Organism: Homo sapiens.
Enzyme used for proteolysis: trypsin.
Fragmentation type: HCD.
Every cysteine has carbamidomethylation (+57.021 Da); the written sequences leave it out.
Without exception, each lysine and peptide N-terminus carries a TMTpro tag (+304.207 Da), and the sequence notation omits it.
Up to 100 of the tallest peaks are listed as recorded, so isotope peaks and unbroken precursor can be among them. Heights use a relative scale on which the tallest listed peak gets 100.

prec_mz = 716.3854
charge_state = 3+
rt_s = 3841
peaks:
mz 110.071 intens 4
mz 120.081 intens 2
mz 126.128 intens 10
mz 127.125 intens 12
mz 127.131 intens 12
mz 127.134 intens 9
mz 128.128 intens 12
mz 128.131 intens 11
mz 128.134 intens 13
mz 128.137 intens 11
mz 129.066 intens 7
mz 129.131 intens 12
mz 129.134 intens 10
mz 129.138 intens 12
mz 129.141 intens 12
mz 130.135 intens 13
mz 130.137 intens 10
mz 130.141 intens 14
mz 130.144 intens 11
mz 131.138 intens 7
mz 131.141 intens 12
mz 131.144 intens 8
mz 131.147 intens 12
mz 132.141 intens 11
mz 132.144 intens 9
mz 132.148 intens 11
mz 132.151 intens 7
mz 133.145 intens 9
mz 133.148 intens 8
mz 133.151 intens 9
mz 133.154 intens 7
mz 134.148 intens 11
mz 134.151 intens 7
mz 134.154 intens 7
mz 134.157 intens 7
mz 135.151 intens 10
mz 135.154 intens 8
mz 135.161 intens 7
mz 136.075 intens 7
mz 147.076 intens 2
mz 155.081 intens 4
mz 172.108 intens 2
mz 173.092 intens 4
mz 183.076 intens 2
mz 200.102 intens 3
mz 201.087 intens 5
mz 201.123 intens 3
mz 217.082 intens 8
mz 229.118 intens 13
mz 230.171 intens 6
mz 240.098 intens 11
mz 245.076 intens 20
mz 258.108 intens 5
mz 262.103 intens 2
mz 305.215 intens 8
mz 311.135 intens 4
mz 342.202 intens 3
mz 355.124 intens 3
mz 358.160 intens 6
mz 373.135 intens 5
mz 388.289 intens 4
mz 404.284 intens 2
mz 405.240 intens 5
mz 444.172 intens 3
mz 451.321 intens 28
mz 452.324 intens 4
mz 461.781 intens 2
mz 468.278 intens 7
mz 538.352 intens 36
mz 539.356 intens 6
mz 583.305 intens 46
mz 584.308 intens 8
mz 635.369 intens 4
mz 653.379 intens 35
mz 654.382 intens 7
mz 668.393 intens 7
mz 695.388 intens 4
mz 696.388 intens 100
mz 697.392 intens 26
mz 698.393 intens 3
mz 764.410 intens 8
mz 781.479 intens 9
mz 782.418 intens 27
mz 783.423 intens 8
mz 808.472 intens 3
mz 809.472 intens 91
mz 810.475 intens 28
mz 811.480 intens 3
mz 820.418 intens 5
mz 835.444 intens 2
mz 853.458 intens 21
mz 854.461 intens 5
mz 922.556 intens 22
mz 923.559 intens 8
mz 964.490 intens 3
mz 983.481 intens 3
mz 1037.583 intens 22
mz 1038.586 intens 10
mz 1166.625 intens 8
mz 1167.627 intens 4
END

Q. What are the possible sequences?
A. {"YDLILDEQAEDSK": 0.99}

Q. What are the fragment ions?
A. 126.128 -> reporter ion, 127.125 -> reporter ion, 127.131 -> reporter ion, 127.134 -> reporter ion, 128.128 -> reporter ion, 128.131 -> reporter ion, 128.134 -> reporter ion, 128.137 -> reporter ion, 129.131 -> reporter ion, 129.134 -> reporter ion, 129.138 -> reporter ion, 129.141 -> reporter ion, 130.135 -> reporter ion, 130.137 -> reporter ion, 130.141 -> reporter ion, 130.144 -> reporter ion, 131.138 -> reporter ion, 131.141 -> reporter ion, 131.144 -> reporter ion, 131.147 -> reporter ion, 132.141 -> reporter ion, 132.144 -> reporter ion, 132.148 -> reporter ion, 132.151 -> reporter ion, 133.145 -> reporter ion, 133.148 -> reporter ion, 133.151 -> reporter ion, 133.154 -> reporter ion, 134.148 -> reporter ion, 134.151 -> reporter ion, 134.154 -> reporter ion, 134.157 -> reporter ion, 135.151 -> reporter ion, 135.154 -> reporter ion, 135.161 -> reporter ion, 136.075 -> imm. Y, 172.108 -> int. QA-CO, 173.092 -> int. AE-CO, 183.076 -> int. AE-H2O, 200.102 -> int. QA, 201.087 -> int. AE, 201.123 -> int. DL-CO, 217.082 -> int. DE-CO, 229.118 -> int. DL, 240.098 -> int. EQ-H2O, 245.076 -> int. DE, 258.108 -> int. EQ, 305.215 -> tag ion, 342.202 -> int. DLI, 355.124 -> int. DEQ-H2O, 358.160 -> int. LDE, 373.135 -> int. DEQ, 444.172 -> int. DEQA, 451.321 -> y(1), 452.324 -> y(1) iso1, 468.278 -> b(1), 538.352 -> y(2), 539.356 -> y(2) iso1, 583.305 -> b(2), 584.308 -> b(2) iso1, 635.369 -> y(3)-H2O, 653.379 -> y(3), 654.382 -> y(3) iso1, 668.393 -> a(3), 696.388 -> b(3), 697.392 -> b(3) iso1, 698.393 -> b(3) iso2, 764.410 -> y(4)-H2O, 781.479 -> a(4), 782.418 -> y(4), 783.423 -> y(4) iso1, 809.472 -> b(4), 810.475 -> b(4) iso1, 811.480 -> b(4) iso2, 835.444 -> y(5)-H2O, 853.458 -> y(5), 854.461 -> y(5) iso1, 922.556 -> b(5), 923.559 -> b(5) iso1, 964.490 -> y(6)-NH3, 1037.583 -> b(6), 1038.586 -> b(6) iso1, 1166.625 -> b(7), 1167.627 -> b(7) iso1

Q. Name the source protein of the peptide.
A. Peptidyl-prolyl cis-trans isomerase-like 4 (PPIL4, Q8WUA2), residues 363 to 375.

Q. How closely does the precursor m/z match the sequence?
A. Taking 716.3836 as the calculated m/z, the error equals +2.5 ppm.

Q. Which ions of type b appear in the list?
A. b1, b2, b3, b4, b5, b6 and b7.

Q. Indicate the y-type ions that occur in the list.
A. y1, y2, y3, y4 and y5.